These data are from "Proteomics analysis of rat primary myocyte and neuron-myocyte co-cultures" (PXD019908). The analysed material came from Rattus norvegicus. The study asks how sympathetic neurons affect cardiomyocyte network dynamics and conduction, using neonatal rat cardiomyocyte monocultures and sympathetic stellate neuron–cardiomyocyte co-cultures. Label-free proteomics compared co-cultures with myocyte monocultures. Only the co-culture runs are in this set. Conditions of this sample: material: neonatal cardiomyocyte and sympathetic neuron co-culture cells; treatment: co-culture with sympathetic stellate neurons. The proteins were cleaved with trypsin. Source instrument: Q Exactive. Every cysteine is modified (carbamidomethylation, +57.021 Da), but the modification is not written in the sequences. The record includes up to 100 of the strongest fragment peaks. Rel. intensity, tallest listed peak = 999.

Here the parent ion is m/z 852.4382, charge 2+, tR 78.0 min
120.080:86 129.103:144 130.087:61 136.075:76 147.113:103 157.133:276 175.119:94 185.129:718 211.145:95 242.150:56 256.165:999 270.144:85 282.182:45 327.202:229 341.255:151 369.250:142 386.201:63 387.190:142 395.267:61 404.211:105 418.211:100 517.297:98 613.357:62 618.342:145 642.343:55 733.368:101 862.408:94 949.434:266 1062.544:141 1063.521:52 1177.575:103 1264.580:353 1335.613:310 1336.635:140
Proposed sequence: LAALASDLSEDTLQEK, 99%
Modifications: none; Chemical formula: C72H122N18O29; Calculated mass: 1702.8625 Da; Bonds covered: 13 of 15; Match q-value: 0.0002; Stretches of unproven order: L1-A2, Q14-E15
Annotated peaks: {"y1-H2O": 129.103, "y1-NH3": 130.087, "y1": 147.113, "a2": 157.133, "b2": 185.129, "int. LQ": 242.150, "b3": 256.165, "int. AALA": 327.202, "a4": 341.255, "b4": 369.250, "y3-H2O": 386.201, "y3-NH3": 387.190, "y3": 404.211, "y4": 517.297, "y5": 618.342, "b7": 642.343, "y6": 733.368, "y7": 862.408, "y8": 949.434, "y9": 1062.544, "y10": 1177.575, "y11": 1264.580, "y12": 1335.613}